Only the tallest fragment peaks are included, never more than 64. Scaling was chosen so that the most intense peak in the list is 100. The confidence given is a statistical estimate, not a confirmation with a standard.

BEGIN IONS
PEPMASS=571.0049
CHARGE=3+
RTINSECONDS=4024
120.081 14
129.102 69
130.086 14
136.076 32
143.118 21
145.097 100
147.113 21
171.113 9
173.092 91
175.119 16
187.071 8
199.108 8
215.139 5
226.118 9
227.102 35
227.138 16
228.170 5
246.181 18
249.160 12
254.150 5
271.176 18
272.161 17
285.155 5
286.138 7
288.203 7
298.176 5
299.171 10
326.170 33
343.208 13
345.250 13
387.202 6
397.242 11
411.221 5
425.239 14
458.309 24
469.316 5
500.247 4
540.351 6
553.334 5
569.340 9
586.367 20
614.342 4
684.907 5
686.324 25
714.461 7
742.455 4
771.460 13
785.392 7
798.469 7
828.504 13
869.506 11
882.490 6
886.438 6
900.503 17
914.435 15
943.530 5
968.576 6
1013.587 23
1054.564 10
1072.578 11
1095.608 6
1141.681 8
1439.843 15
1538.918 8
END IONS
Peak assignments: 147.113: y(1) +K, 246.181: y(2) +V, 345.250: y(3) +V, 771.460: y(7), 900.503: y(8) +E, 1013.587: y(9) +L, 1141.681: y(10) +K, 684.907: y(13)²⁺ +GGI, 1439.843: y(14) +A, 1538.918: y(15) +V, 173.092: b(2) +TA, 272.161: b(3) +V, 129.102: y(1)-H2O, 130.086: y(1)-NH3, 228.170: y(2)-H2O, 553.334: y(5)-H2O, 882.490: y(8)-H2O, 254.150: b(3)-H2O, 145.097: a(2), 285.155: int. VAGG, 298.176: int. SLP, 299.171: int. AVAG, 326.170: int. PEV, 425.239: int. PEVV
Matches: {"TAVAGGIKLESLPEVVK": "99%"}
Modified residues: none; Elemental formula: C77H135N19O24; Error: +0.1 ppm; Share of listed intensity explained: 53%; Protein: 3-hexulose-6-phosphate synthase (hxlA, A0A0B6A5I4); Protein positions: 162-178
Probably co-isolated: EGFVRDVEYIEDNKQGIIR (4+), giving 175.119: y(1), 187.071: b(2), 288.203: y(2), 458.309: y(4), 586.367: y(5), 714.461: y(6), 828.504: y(7), 943.530: y(8), 1072.578: y(9)

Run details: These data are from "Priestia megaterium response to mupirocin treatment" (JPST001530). Sampled organism(s): Priestia megaterium NBRC 15308 = ATCC 14581. Sample details: strain: NBRC 15308 (ATCC 14581). Proteins were digested with trypsin. Acquired on Q Exactive.